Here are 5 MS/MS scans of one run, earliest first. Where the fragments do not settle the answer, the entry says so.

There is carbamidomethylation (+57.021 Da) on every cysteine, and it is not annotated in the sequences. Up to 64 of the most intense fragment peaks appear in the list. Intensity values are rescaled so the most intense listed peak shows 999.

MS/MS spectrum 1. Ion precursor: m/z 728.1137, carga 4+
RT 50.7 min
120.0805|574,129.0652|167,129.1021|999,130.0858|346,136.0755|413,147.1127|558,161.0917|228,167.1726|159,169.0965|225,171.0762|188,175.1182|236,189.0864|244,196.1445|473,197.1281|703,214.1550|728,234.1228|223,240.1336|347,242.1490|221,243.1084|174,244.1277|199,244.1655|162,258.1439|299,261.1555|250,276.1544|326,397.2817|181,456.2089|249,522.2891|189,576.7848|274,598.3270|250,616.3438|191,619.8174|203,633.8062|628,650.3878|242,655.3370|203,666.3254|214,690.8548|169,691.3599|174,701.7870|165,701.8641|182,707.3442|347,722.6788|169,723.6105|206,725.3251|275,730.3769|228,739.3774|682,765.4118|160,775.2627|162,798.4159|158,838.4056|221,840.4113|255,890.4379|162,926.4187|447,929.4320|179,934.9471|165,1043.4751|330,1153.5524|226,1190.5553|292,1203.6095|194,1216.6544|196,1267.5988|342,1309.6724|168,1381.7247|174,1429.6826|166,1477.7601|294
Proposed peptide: QISDVERDVQNFPAATDEKDKFVEK at M+1 (high, 90%)
Elemental formula: C126H198N34O45; Share of listed intensity explained: 58%; Source protein: Protein diaphanous homolog 1 (DIAPH1, O60610); Residues: 1065-1089
Peak annotations:
120.0805|574 = Imm-F,129.0652|167 = ?,129.1021|999 = y1-H2O,130.0858|346 = y1-NH3,136.0755|413 = ?,147.1127|558 = y1,161.0917|228 = ?,167.1726|159 = ?,169.0965|225 = int PA,171.0762|188 = ?,175.1182|236 = ?,189.0864|244 = ?,196.1445|473 = ?,197.1281|703 = ?,214.1550|728 = a2,234.1228|223 = ?,240.1336|347 = int PAA,242.1490|221 = b2,243.1084|174 = int QN,244.1277|199 = int KD,244.1655|162 = ?,258.1439|299 = y2-H2O,261.1555|250 = ?,276.1544|326 = y2,397.2817|181 = ?,456.2089|249 = int PAATD,522.2891|189 = y4,576.7848|274 = b10-H2O^2+,598.3270|250 = ?,616.3438|191 = ?,619.8174|203 = y10^2+,633.8062|628 = b11-H2O^2+,650.3878|242 = y5,655.3370|203 = y11^2+,666.3254|214 = ?,690.8548|169 = y12^2+,691.3599|174 = y12^2+ M+1,701.7870|165 = ?,701.8641|182 = ?,707.3442|347 = b12-H2O^2+,722.6788|169 = ?,723.6105|206 = precursor-NH3^4+,725.3251|275 = ?,730.3769|228 = y13-H2O^2+,739.3774|682 = y13^2+,765.4118|160 = y6,775.2627|162 = ?,798.4159|158 = ?,838.4056|221 = ?,840.4113|255 = ?,890.4379|162 = ?,926.4187|447 = b8-NH3,929.4320|179 = ?,934.9471|165 = b17-H2O^2+,1043.4751|330 = ?,1153.5524|226 = b10-NH3,1190.5553|292 = ?,1203.6095|194 = ?,1216.6544|196 = ?,1267.5988|342 = b22^2+,1309.6724|168 = y11,1381.7247|174 = ?,1429.6826|166 = ?,1477.7601|294 = y13

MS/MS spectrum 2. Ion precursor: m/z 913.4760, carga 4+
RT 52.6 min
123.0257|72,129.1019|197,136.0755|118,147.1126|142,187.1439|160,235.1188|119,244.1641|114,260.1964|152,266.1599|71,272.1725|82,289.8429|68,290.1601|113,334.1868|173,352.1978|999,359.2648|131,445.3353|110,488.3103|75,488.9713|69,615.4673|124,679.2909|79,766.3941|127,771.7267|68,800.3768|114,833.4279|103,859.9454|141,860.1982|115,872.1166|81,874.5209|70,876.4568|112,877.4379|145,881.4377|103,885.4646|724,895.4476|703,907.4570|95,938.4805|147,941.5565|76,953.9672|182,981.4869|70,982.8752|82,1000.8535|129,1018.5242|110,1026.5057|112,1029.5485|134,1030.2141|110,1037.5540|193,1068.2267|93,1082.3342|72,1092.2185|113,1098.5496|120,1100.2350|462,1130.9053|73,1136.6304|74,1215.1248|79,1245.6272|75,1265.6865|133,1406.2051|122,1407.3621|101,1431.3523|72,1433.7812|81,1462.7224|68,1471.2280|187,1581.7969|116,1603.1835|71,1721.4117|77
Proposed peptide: TLHPDLGTDKDKEQWKEVHKQVVESAYEVIK at M+1 (low, 60%) / TLHPDLGTDKDKEQWKEVHKQ(deam)VVESAYEVIK (very low, 25%)
Either deamidation, or the instrument picked a heavier isotope.
Source protein: L-lactate dehydrogenase A chain (LDHA, P00338); Residues: 213-243
Peak annotations under the best match:
123.0257|72 = ?,129.1019|197 = y1-H2O,136.0755|118 = Imm-Y,147.1126|142 = y1,187.1439|160 = a2,235.1188|119 = ?,244.1641|114 = ?,260.1964|152 = y2,266.1599|71 = ?,272.1725|82 = ?,289.8429|68 = ?,290.1601|113 = ?,334.1868|173 = b3-H2O,352.1978|999 = b3,359.2648|131 = y3,445.3353|110 = ?,488.3103|75 = y4,488.9713|69 = ?,615.4673|124 = ?,679.2909|79 = ?,766.3941|127 = ?,771.7267|68 = ?,800.3768|114 = ?,833.4279|103 = ?,859.9454|141 = ?,860.1982|115 = ?,872.1166|81 = ?,874.5209|70 = ?,876.4568|112 = ?,877.4379|145 = ?,881.4377|103 = ?,885.4646|724 = ?,895.4476|703 = ?,907.4570|95 = ?,938.4805|147 = y8,941.5565|76 = ?,953.9672|182 = ?,981.4869|70 = ?,982.8752|82 = ?,1000.8535|129 = ?,1018.5242|110 = ?,1026.5057|112 = ?,1029.5485|134 = y26^3+,1030.2141|110 = ?,1037.5540|193 = y9,1068.2267|93 = ?,1082.3342|72 = ?,1092.2185|113 = ?,1098.5496|120 = ?,1100.2350|462 = y28^3+,1130.9053|73 = b29^3+,1136.6304|74 = y10,1215.1248|79 = ?,1245.6272|75 = ?,1265.6865|133 = ?,1406.2051|122 = ?,1407.3621|101 = ?,1431.3523|72 = ?,1433.7812|81 = ?,1462.7224|68 = ?,1471.2280|187 = ?,1581.7969|116 = b27^2+,1603.1835|71 = ?,1721.4117|77 = ?

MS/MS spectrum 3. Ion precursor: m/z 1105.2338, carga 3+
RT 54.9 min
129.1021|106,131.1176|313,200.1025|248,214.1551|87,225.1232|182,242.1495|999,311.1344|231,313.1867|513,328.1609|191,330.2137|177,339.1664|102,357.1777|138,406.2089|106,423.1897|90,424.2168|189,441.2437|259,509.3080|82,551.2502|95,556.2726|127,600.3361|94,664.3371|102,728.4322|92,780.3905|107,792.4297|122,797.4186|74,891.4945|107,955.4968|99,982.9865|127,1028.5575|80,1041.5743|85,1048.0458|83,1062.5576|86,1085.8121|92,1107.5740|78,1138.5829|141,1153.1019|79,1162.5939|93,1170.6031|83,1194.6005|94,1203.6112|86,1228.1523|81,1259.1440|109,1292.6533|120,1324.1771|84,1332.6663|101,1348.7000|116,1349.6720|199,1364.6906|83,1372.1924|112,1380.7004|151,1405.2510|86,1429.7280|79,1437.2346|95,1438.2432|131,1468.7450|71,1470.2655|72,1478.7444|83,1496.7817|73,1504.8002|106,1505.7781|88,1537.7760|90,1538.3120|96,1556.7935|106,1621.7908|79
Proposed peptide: LQAQLNELQAQLSQKEQAAEHYKLQM(ox)EK (high, 90%)
Elemental formula: C142H233N41O48S; Error: +0.7 ppm; Share of listed intensity explained: 56%; Source protein: Nuclear mitotic apparatus protein 1 (NUMA1, Q14980); Residues: 1589-1616
Peak annotations:
129.1021|106 = y1-H2O,131.1176|313 = ?,200.1025|248 = int QA,214.1551|87 = a2,225.1232|182 = b2-NH3,242.1495|999 = b2,311.1344|231 = ?,313.1867|513 = b3,328.1609|191 = int QAQ,330.2137|177 = ?,339.1664|102 = int LNE-H2O,357.1777|138 = int LNE,406.2089|106 = ?,423.1897|90 = y3,424.2168|189 = b4-NH3,441.2437|259 = b4,509.3080|82 = ?,551.2502|95 = y4,556.2726|127 = ?,600.3361|94 = y5-CH4SO,664.3371|102 = y5,728.4322|92 = y6-CH4SO,780.3905|107 = b7-NH3,792.4297|122 = y6,797.4186|74 = b7,891.4945|107 = y7-CH4SO,955.4968|99 = y7,982.9865|127 = ?,1028.5575|80 = y8-CH4SO,1041.5743|85 = ?,1048.0458|83 = ?,1062.5576|86 = ?,1085.8121|92 = ?,1107.5740|78 = ?,1138.5829|141 = y19^2+,1153.1019|79 = ?,1162.5939|93 = ?,1170.6031|83 = ?,1194.6005|94 = ?,1203.6112|86 = ?,1228.1523|81 = ?,1259.1440|109 = y21^2+,1292.6533|120 = y10,1324.1771|84 = ?,1332.6663|101 = ?,1348.7000|116 = ?,1349.6720|199 = ?,1364.6906|83 = ?,1372.1924|112 = y23-NH3^2+,1380.7004|151 = y23^2+,1405.2510|86 = ?,1429.7280|79 = ?,1437.2346|95 = y24^2+,1438.2432|131 = ?,1468.7450|71 = ?,1470.2655|72 = ?,1478.7444|83 = ?,1496.7817|73 = ?,1504.8002|106 = ?,1505.7781|88 = ?,1537.7760|90 = ?,1538.3120|96 = ?,1556.7935|106 = ?,1621.7908|79 = ?

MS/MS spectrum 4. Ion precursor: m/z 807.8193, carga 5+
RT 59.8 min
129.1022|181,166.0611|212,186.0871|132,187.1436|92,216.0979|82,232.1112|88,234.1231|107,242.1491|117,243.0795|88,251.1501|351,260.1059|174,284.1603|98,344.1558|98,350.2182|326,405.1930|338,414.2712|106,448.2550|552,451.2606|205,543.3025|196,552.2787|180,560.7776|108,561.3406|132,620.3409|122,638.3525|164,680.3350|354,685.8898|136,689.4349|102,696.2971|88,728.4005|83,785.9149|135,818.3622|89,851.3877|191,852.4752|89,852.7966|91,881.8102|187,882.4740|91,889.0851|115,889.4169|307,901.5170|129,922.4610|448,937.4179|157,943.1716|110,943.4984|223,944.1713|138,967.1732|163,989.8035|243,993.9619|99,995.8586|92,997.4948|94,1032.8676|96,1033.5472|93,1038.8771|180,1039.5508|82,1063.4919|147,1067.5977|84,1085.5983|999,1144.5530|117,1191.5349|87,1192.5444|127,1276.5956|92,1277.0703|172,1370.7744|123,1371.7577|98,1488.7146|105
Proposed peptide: IHVSDQELQSANASVDDSRLEELKATLPSPDKLPGFK (high, 90%)
Elemental formula: C175H284N48O61; Error: +0.1 ppm; Share of listed intensity explained: 55%; Source protein: Ubiquitin-like modifier-activating enzyme 1 (UBA1, P22314); Residues: 807-843
Peak annotations:
129.1022|181 = y1-H2O,166.0611|212 = ?,186.0871|132 = int AN,187.1436|92 = ?,216.0979|82 = int QS,232.1112|88 = ?,234.1231|107 = ?,242.1491|117 = int LQ,243.0795|88 = ?,251.1501|351 = b2,260.1059|174 = ?,284.1603|98 = ?,344.1558|98 = int SANA,350.2182|326 = b3,405.1930|338 = b7^2+,414.2712|106 = int LKAT,448.2550|552 = y4,451.2606|205 = y8^2+,543.3025|196 = y10^2+,552.2787|180 = b5,560.7776|108 = ?,561.3406|132 = y5,620.3409|122 = ?,638.3525|164 = int PSPDKL,680.3350|354 = b6,685.8898|136 = y13^2+,689.4349|102 = y6,696.2971|88 = ?,728.4005|83 = ?,785.9149|135 = ?,818.3622|89 = ?,851.3877|191 = ?,852.4752|89 = ?,852.7966|91 = ?,881.8102|187 = ?,882.4740|91 = ?,889.0851|115 = ?,889.4169|307 = ?,901.5170|129 = y8,922.4610|448 = b8,937.4179|157 = ?,943.1716|110 = y26^3+,943.4984|223 = y26^3+ M+1,944.1713|138 = ?,967.1732|163 = ?,989.8035|243 = ?,993.9619|99 = ?,995.8586|92 = y28^3+,997.4948|94 = ?,1032.8676|96 = ?,1033.5472|93 = ?,1038.8771|180 = ?,1039.5508|82 = ?,1063.4919|147 = ?,1067.5977|84 = y10-H2O,1085.5983|999 = y10,1144.5530|117 = ?,1191.5349|87 = ?,1192.5444|127 = ?,1276.5956|92 = ?,1277.0703|172 = ?,1370.7744|123 = y13,1371.7577|98 = ?,1488.7146|105 = ?

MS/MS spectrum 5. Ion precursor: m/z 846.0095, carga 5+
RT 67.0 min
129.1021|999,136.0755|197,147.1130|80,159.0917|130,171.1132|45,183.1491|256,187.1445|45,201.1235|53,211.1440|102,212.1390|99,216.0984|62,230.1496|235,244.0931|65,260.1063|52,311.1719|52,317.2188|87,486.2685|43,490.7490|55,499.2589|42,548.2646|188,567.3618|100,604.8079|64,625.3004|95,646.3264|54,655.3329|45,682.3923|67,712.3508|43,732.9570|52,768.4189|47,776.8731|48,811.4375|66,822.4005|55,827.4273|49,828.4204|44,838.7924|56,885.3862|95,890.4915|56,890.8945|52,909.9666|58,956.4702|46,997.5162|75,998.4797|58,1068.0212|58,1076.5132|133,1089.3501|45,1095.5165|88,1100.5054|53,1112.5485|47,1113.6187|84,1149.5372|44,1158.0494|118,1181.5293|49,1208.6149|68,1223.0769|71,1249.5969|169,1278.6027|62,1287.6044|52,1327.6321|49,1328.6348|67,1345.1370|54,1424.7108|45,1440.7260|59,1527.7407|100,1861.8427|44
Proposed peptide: TKPIWTRNPDDITNEEYGEFYKSLTNDWEDHLAVK at M+1 (moderate, 75%) / TKPIWTRNPDDITN(deam)EEYGEFYKSLTNDWEDHLAVK (very low, 10%) / TKPIWTRN(deam)PDDITNEEYGEFYKSLTNDWEDHLAVK (very low, 5%)
Source protein: Heat shock protein HSP 90-alpha (HSP90AA1, P07900); Residues: 293-327
Peak annotations under the best match:
129.1021|999 = y1-H2O,136.0755|197 = Imm-Y,147.1130|80 = y1,159.0917|130 = Imm-W,171.1132|45 = int AV,183.1491|256 = int PI-CO,187.1445|45 = ?,201.1235|53 = int SL,211.1440|102 = int PI,212.1390|99 = b2-H2O,216.0984|62 = int TN,230.1496|235 = b2,244.0931|65 = int NE,260.1063|52 = ?,311.1719|52 = ?,317.2188|87 = y3,486.2685|43 = ?,490.7490|55 = y8-NH3^2+,499.2589|42 = y8^2+,548.2646|188 = y9-NH3^2+,567.3618|100 = y5,604.8079|64 = ?,625.3004|95 = ?,646.3264|54 = ?,655.3329|45 = ?,682.3923|67 = y6,712.3508|43 = y12-NH3^2+,732.9570|52 = ?,768.4189|47 = int PIWTRN,776.8731|48 = ?,811.4375|66 = y7,822.4005|55 = ?,827.4273|49 = ?,828.4204|44 = y14^2+,838.7924|56 = ?,885.3862|95 = ?,890.4915|56 = ?,890.8945|52 = ?,909.9666|58 = y15^2+,956.4702|46 = ?,997.5162|75 = y8,998.4797|58 = ?,1068.0212|58 = y18-NH3^2+,1076.5132|133 = y18^2+,1089.3501|45 = ?,1095.5165|88 = y9-NH3,1100.5054|53 = ?,1112.5485|47 = y9,1113.6187|84 = ?,1149.5372|44 = y19-NH3^2+,1158.0494|118 = y19^2+,1181.5293|49 = ?,1208.6149|68 = ?,1223.0769|71 = ?,1249.5969|169 = ?,1278.6027|62 = y21-NH3^2+,1287.6044|52 = ?,1327.6321|49 = y11,1328.6348|67 = y11 M+1,1345.1370|54 = ?,1424.7108|45 = ?,1440.7260|59 = y12,1527.7407|100 = y13,1861.8427|44 = ?

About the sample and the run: The sample comes from Homo sapiens. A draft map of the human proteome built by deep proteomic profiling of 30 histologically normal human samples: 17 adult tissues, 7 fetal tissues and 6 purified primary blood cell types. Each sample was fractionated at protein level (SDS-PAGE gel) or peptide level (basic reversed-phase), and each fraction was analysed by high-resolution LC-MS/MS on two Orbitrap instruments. Sample details: clinical group: histologically normal; time: fetal; material: ovary; extract: basic reversed-phase peptide fractionation; method: basic reversed-phase fractionation, LTQ Orbitrap Elite; fraction: 16. Digestion was done with trypsin. Ion dissociation was performed by HCD.